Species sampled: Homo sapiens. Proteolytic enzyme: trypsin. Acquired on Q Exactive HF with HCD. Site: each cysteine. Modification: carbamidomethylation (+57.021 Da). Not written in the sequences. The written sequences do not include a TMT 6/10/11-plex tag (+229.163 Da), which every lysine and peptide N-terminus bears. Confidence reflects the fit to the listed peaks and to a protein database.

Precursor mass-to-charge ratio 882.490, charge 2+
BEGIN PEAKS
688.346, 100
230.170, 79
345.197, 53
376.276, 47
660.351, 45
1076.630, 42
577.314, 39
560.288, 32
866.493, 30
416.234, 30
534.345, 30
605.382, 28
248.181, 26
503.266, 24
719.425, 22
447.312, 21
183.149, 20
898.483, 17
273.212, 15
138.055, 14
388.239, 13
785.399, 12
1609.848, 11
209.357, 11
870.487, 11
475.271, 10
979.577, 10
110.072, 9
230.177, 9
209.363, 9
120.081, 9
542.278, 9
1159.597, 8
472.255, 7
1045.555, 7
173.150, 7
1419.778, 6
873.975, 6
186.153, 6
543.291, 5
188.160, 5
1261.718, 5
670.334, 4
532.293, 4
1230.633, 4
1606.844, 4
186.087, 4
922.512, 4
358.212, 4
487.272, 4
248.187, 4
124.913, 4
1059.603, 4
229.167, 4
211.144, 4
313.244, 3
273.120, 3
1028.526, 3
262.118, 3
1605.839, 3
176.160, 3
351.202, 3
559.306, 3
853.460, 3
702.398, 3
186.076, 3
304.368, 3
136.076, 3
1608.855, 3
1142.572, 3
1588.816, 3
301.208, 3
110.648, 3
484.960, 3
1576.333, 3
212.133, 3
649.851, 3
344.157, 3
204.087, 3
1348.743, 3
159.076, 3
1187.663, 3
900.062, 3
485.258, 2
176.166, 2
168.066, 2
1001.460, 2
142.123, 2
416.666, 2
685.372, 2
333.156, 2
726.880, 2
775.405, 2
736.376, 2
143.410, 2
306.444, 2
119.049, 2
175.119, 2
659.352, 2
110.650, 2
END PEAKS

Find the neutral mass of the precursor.
From (m/z − 1.00728) × 2 we get 1762.965 Da.

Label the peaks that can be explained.
376.276 = y1, 447.312 = y2, 534.345 = y3, 605.382 = y4, 719.425 = y5, 866.493 = y6, 979.577 = y7, 1076.630 = y8, 1261.718 = y10, 1348.743 = y11, 1419.778 = y12, 345.197 = b1, 416.234 = b2, 503.266 = b3, 560.288 = b4, 688.346 = b5, 785.399 = b6, 898.483 = b7, 1045.555 = b8, 1159.597 = b9, 1230.633 = b10, 702.398 = y5-NH3, 1059.603 = y8-NH3, 1187.663 = y9-NH3, 485.258 = b3-H2O, 542.278 = b4-H2O, 670.334 = b5-H2O, 1028.526 = b8-NH3, 1142.572 = b9-NH3, 388.239 = a2, 475.271 = a3, 532.293 = a4, 660.351 = a5, 870.487 = a7, 873.975 = parent-NH3^2, 159.076 = internal AS, 183.149 = internal PI-CO, 186.087 = internal GQ, 211.144 = internal PI, 262.118 = internal FN, 273.120 = internal SGQ, 333.156 = internal FNA, 344.157 = internal ASGQ, 358.212 = internal PIF, 472.255 = internal PIFN, 543.291 = internal PIFNA, 120.081 = F immonium, 230.170 = tag ion

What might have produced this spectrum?
DASGQPIFNASAK
Probability correct: 99%

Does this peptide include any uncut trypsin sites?
Zero missed sites.

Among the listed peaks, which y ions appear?
y1, y2, y3, y4, y5, y6, y7, y8, y10, y11 and y12.

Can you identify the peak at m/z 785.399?
m/z 785.399 represents b6, namely the first 6 residues (DASGQP), charge 1+.